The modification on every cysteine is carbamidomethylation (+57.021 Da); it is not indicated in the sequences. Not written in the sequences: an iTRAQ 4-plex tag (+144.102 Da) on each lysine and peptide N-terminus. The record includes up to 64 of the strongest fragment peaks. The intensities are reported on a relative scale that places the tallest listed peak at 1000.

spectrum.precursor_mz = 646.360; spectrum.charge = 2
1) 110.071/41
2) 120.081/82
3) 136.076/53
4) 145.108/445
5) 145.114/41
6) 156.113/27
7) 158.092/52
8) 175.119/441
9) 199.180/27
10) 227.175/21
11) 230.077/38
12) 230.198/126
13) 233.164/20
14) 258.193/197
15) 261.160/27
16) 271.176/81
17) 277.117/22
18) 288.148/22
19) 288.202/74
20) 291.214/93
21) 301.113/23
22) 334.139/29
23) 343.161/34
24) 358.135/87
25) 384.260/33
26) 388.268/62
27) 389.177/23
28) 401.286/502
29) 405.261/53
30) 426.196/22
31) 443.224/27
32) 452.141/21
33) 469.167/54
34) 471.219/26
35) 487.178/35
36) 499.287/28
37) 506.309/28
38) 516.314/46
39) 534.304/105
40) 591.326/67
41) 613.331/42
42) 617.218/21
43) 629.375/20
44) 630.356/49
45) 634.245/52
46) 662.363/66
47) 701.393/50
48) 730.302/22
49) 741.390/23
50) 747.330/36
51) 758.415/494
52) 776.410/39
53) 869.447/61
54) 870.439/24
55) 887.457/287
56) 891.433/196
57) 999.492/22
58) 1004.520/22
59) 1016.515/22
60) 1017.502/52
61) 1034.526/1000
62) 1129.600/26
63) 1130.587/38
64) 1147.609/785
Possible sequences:
#1 IFEGANDILR | almost certain, 99%
Modified residues: only the fixed ones | Molecular formula: C55[13C]3H94N15[15N]O17 | Explained intensity: 76% | Source protein: Very long-chain specific acyl-CoA dehydrogenase, mitochondrial (Acadvl, P50544) | Position in protein: 461-470 | Observed mass: 1290.705 Da
Peaks accounted for: 120.081 = imm(F) | 145.108 = tag ion | 158.092 = y1-17 | 175.119 = y1 | 199.180 = IL-28 internal | 227.175 = IL internal | 230.077 = ND internal | 230.198 = a1 | 258.193 = b1 | 271.176 = y2-17 | 277.117 = FE internal | 288.202 = y2 | 301.113 = AND internal | 334.139 = FEG internal | 343.161 = NDI internal | 358.135 = GAND internal | 384.260 = y3-17 | 401.286 = y3 | 405.261 = b2 | 499.287 = y4-17 | 506.309 = a3 | 516.314 = y4 | 534.304 = b3 | 591.326 = b4 | 613.331 = y5-17 | 630.356 = y5 | 662.363 = b5 | 701.393 = y6 | 741.390 = y7-17 | 758.415 = y7 | 776.410 = b6 | 869.447 = y8-18 | 870.439 = y8-17 | 887.457 = y8 | 891.433 = b7 | 1004.520 = b8 | 1016.515 = y9-18 | 1017.502 = y9-17 | 1034.526 = y9

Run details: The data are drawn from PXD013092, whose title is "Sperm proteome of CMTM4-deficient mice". The sample was sourced from Mus musculus. The sample: material: sperm; itraq mix: Cmtm4 knockout and wild type. Proteolytic enzyme: trypsin. Instrument for these spectra: Q Exactive.